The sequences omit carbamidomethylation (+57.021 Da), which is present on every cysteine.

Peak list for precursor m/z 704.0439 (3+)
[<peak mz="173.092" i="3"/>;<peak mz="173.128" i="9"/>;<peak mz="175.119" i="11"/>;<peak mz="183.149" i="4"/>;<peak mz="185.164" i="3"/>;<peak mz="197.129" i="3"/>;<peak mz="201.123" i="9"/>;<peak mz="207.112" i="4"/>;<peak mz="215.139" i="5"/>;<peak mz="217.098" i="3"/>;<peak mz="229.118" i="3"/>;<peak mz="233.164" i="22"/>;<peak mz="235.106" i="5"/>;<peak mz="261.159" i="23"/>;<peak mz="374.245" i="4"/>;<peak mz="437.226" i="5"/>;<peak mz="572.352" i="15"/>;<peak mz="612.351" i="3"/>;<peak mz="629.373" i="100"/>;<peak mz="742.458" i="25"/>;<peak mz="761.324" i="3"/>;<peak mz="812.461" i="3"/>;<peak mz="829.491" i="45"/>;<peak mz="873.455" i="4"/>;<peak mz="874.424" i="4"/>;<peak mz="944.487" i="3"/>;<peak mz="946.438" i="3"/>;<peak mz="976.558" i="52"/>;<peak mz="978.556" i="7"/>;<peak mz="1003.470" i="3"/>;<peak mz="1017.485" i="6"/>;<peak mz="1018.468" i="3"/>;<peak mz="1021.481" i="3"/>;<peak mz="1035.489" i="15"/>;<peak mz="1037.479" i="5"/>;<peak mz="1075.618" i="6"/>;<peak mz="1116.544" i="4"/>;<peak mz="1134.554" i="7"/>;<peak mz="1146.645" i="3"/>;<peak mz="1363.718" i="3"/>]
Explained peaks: 175.119 y1 +R, 572.352 y5, 629.373 y6 +G, 742.458 y7 +I, 829.491 y8 +S, 976.558 y9 +F, 1075.618 y10 +V, 1363.718 y13 +GCA, 261.159 b2 +LF, 374.245 b3 +L, 1035.489 b10, 1134.554 b11 +V, 612.351 y6-NH3, 812.461 y8-NH3, 946.438 b9-H2O, 1017.485 b10-H2O, 1018.468 b10-NH3, 1116.544 b11-H2O, 233.164 a2, 173.128 LS-CO internal, 201.123 LS internal, 207.112 FS-CO internal, 217.098 FS-H2O internal, 235.106 FS internal
Possible peptides:
1. LFLSGTQGCAVFSIGGNLLR, probability 99%
Mods: only the fixed ones | Elemental formula: C94H152N26O27S | Theoretical neutral mass: 2109.1041 Da | Error: +2.7 ppm | Intensity explained: 86% | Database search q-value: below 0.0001 | Source protein: ATPase dynein-related AAA domain-containing protein (aq_2011, O67811) | Position in protein: 193-212 | Order not shown by the fragments: L1-F2, S4-Q7, G8-A10, G16-L19

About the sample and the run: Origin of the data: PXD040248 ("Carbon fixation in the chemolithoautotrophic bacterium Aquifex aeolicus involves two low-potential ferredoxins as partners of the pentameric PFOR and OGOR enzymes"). Organism: Aquifex aeolicus. Protease for the digest: trypsin. Note that the data were acquired on Q Exactive with HCD fragmentation.